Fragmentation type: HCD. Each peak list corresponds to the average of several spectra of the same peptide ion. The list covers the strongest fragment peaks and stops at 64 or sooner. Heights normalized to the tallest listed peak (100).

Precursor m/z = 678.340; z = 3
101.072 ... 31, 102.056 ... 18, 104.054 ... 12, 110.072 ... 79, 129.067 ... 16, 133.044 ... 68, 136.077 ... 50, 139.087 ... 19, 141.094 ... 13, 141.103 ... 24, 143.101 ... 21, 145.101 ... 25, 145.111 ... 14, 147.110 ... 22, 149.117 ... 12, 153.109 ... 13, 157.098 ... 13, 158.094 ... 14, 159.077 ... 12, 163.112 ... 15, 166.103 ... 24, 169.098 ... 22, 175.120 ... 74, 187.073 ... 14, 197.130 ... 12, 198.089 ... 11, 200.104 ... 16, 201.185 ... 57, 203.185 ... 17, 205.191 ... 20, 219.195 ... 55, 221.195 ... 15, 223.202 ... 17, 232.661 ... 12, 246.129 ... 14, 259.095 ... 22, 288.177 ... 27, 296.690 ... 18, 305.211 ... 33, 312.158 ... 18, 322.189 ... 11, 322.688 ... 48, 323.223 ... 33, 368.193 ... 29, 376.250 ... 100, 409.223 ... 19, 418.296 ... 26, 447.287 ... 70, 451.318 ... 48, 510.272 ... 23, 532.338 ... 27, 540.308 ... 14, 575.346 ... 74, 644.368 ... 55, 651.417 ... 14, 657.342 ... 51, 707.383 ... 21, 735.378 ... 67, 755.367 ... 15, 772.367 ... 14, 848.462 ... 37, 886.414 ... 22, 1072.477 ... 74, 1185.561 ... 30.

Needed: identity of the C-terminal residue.
It is arginine (R).

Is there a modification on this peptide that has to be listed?
Yes, it has an iTRAQ 8-plex tag on the N-terminus and carbamidomethylation on C4.

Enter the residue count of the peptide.
Peptide length = 15 residues.

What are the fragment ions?
175.120 -> y1 +R, 322.189 -> y2 +F, 409.223 -> y3 +S, 510.272 -> y4 +T, 657.342 -> y5 +F, 772.367 -> y6 +D, 886.414 -> y7 +N, 1072.477 -> y9 +GE, 1185.561 -> y10 +L, 376.250 -> b1 +[+304.2054]-A, 447.287 -> b2 +A, 575.346 -> b3 +Q, 735.378 -> b4 +C[+57.0215], 848.462 -> b5 +L, 158.094 -> y1-NH3, 707.383 -> a4, 101.072 -> imm(Q), 102.056 -> imm(E), 133.044 -> imm(C(cam)), 305.211 -> tag ion

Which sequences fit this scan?
[+304.2054]-AAQC[+57.0215]LLGENDFTSFR
Match confidence: 0.99

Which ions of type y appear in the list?
y1, y2, y3, y4, y5, y6, y7, y9 and y10.

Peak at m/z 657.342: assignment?
For m/z 657.342, the assignment is y5: the last 5 residues (FTSFR), charge 1+.